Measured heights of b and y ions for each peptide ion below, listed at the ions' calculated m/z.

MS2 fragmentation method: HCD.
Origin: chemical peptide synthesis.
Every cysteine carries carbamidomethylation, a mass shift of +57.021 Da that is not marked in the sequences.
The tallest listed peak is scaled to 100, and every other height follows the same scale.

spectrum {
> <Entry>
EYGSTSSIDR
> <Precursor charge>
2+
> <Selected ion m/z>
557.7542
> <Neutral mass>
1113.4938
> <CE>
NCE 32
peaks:
[175.119,21] "y1"
[290.146,15] "y2"
[293.113,9] "b2"
[339.674,3] "y6++"
[350.135,2] "b3"
[403.230,11] "y3"
[490.262,41] "y4"
[493.233,2] "y9++"
[577.294,82] "y5"
[678.342,60] "y6"
[765.374,22] "y7"
[822.395,100] "y8"
[985.458,3] "y9"
}

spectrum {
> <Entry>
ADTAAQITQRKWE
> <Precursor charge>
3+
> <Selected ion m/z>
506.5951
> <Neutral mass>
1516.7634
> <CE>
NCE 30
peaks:
[148.060,5] "y1"
[187.071,34] "b2"
[288.119,12] "b3"
[334.140,9] "y2"
[359.156,4] "b4"
[424.225,7] "y6++"
[480.767,13] "y7++"
[544.796,34] "y8++"
[580.315,100] "y9++"
[592.823,9] "b11++"
[615.833,70] "y10++"
[618.336,6] "y4"
[666.357,79] "y11++"
[723.870,26] "y12++"
[746.394,9] "y5"
[847.442,23] "y6"
[960.526,13] "y7"
}

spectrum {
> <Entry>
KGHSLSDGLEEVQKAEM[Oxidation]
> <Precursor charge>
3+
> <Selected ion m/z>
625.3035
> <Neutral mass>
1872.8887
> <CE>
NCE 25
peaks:
[166.053,47] "y1"
[295.096,8] "y2"
[311.647,9] "y5++"
[323.183,4] "b3"
[361.181,17] "y6++"
[363.182,4] "b7++"
[366.133,6] "y3"
[391.693,19] "b8++"
[425.702,4] "y7++"
[448.235,42] "b9++"
[490.224,9] "y8++"
[494.228,33] "y4"
[512.757,82] "b10++"
[523.299,6] "b5"
[577.278,100] "b11++"
[610.331,3] "b6"
[622.286,71] "y5"
[626.812,28] "b12++"
[690.841,10] "b13++"
[721.355,46] "y6"
[725.358,8] "b7"
[754.889,6] "b14++"
[782.379,32] "b8"
[790.407,19] "b15++"
[850.398,44] "y7"
[854.929,42] "b16++"
[895.463,45] "b9"
[979.440,23] "y8"
[1024.506,18] "b10"
[1153.548,15] "b11"
[1252.617,4] "b12"
}

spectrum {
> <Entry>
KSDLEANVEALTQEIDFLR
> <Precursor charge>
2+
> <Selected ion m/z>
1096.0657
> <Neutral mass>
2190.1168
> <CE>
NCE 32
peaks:
[175.119,14] "y1"
[216.134,4] "b2"
[331.161,12] "b3"
[435.271,42] "y3"
[444.245,8] "b4"
[550.298,14] "y4"
[573.288,18] "b5"
[644.325,23] "b6"
[663.382,12] "y5"
[758.368,11] "b7"
[792.425,8] "y6"
[857.436,22] "b8"
[920.484,11] "y7"
[986.479,12] "b9"
[1021.531,42] "y8"
[1057.516,7] "b10"
[1134.615,33] "y9"
[1170.600,6] "b11"
[1205.652,55] "y10"
[1334.695,100] "y11"
[1433.763,36] "y12"
[1547.806,48] "y13"
[1618.844,53] "y14"
[1747.886,22] "y15"
[1860.970,7] "y16"
[1975.997,7] "y17"
}

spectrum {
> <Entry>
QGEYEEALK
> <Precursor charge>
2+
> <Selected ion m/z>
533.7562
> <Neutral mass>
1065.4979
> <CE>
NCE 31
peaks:
[147.113,100] "y1"
[186.087,13] "b2"
[260.197,35] "y2"
[315.130,8] "b3"
[331.234,45] "y3"
[376.695,15] "y6++"
[460.277,71] "y4"
[589.319,100] "y5"
[752.383,87] "y6"
[881.425,26] "y7"
[938.447,32] "y8"
}